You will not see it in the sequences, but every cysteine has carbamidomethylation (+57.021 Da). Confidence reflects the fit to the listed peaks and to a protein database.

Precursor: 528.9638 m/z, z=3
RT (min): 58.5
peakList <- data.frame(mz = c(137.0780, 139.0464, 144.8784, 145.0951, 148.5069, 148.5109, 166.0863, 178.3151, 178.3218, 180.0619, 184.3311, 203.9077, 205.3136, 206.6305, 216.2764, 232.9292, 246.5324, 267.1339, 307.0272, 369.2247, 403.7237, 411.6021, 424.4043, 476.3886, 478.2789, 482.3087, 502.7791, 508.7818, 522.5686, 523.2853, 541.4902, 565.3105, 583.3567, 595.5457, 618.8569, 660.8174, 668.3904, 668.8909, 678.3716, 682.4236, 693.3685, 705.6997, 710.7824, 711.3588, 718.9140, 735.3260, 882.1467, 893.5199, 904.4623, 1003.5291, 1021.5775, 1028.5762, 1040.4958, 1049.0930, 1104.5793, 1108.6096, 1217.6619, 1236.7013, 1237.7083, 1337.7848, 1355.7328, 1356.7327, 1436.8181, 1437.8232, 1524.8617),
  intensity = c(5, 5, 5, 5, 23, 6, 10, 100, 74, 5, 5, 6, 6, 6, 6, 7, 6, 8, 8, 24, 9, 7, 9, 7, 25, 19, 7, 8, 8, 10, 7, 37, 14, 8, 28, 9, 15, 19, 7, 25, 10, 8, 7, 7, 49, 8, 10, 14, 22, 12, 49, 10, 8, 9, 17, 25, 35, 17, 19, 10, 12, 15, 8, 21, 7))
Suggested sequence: TIHLTVNPQSKVTF (confidence 99%)
Modifications: none
Molecular formula: C72H117N19O21
Calculated mass: 1583.8671 Da
Error: +1.5 ppm
Backbone bonds with an ion: 11 of 13
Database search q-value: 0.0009
Species: Homo sapiens
What each peak is: c13++ = 718.9140 | c9 = 1021.5775 | z5 = 565.3105 | z11 = 1217.6619 | c11++ = 618.8569 | c10 = 1108.6096 | z4 = 478.2789 | c6 = 682.4236 | c3 = 369.2247 | z8 = 904.4623 | c4 = 482.3087 | c11 isotope = 1237.7083 | c12++ isotope = 668.8909 | c11 = 1236.7013 | z10 = 1104.5793 | z12+H isotope = 1356.7327 | c12++ = 668.3904 | c5 = 583.3567 | c8 = 893.5199 | z12+H = 1355.7328 | z9 = 1003.5291 | z6 = 693.3685 | parent-NH3+++ = 523.2853 | y1 = 166.0863 | y7++ = 403.7237 | c13 = 1436.8181 | y2 = 267.1339 | b9++ = 502.7791

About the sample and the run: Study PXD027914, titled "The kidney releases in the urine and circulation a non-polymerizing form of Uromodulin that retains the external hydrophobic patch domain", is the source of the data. The sample was obtained from Homo sapiens. Recorded for this sample: method: Orbitrap Fusion Lumos, chymotrypsin digest, EThcD. The proteins underwent chymotrypsin digestion. Fragmentation = EThcD.